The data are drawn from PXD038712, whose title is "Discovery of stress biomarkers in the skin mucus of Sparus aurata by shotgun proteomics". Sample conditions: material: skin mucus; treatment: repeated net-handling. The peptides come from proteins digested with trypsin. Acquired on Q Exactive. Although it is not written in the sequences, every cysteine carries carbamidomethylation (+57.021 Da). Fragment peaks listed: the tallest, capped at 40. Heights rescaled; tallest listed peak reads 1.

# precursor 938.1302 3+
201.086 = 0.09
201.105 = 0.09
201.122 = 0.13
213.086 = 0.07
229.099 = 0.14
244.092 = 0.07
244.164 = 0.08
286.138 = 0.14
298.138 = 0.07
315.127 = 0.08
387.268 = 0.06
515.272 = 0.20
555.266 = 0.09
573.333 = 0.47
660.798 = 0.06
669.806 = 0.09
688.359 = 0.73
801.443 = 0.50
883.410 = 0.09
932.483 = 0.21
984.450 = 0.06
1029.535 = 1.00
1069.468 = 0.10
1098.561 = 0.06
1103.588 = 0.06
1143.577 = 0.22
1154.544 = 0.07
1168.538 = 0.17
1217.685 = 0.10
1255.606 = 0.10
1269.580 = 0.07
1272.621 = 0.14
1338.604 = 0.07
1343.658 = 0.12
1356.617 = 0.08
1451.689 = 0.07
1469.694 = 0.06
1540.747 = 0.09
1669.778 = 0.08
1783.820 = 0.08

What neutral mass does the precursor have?
2811.369 Da = 3 × (m/z − 1.00728).

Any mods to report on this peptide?
Yes, it is modified: deamidation on N21.

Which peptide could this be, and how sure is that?
LGDPAEFAHMVTSLAENPMIN[+0.9840]GEVIR (0.99)

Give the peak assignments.
AE internal at 201.086, PM-CO internal at 201.105, VT internal at 201.122, DP internal at 213.086, PM internal at 229.099, EN internal at 244.092, b3 at 286.138, PAE internal at 298.138, AEN internal at 315.127, y3 at 387.268, y9(2+) at 515.272, y5 at 573.333, b13-H2O(2+) at 669.806, y6 at 688.359, y7 at 801.443, b17-H2O(2+) at 883.410, y8 at 932.483, y9 at 1029.535, b10 at 1069.468, y10 at 1143.577, b11 at 1168.538, b12 at 1269.580, y11 at 1272.621, b13-H2O at 1338.604, y12 at 1343.658, b13 at 1356.617, b14-H2O at 1451.689, b14 at 1469.694, b15 at 1540.747, b16 at 1669.778, b17 at 1783.820

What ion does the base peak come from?
The signal at m/z 1029.535 is annotated y9: the last 9 residues (PMINGEVIR), charge 1+.

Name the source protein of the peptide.
3-hydroxyacyl-CoA dehydrogenase type-2 (HSD17B10, A0A671VGZ6), residues 226 to 251.